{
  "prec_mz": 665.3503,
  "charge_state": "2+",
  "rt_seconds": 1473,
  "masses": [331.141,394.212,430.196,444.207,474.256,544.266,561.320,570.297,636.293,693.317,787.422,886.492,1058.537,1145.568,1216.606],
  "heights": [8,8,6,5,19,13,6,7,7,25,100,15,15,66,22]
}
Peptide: IASGDVPETIE(me)GK
Match confidence: moderate
Not ruled out: IASGDVPE(me)TIEGK, very low; IASGDVPETIEGK(me), very low
Neutral mass: 1328.686 Da
What each peak is (first sequence):
* 394.212 = y7++
* 444.207 = b5+
* 561.320 = y5+
* 787.422 = y7+
* 886.492 = y8+
* 1058.537 = y10+
* 1145.568 = y11+
* 1216.606 = y12+

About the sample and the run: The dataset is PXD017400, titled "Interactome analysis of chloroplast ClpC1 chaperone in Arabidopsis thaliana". The biological source of the sample is Arabidopsis thaliana. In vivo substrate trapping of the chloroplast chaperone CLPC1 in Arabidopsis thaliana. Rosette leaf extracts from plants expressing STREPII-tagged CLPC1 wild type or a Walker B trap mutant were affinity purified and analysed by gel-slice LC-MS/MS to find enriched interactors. Sample conditions: material: rosette leaf, StrepTactin affinity eluate. Digestion: trypsin. The instrument was Q Exactive.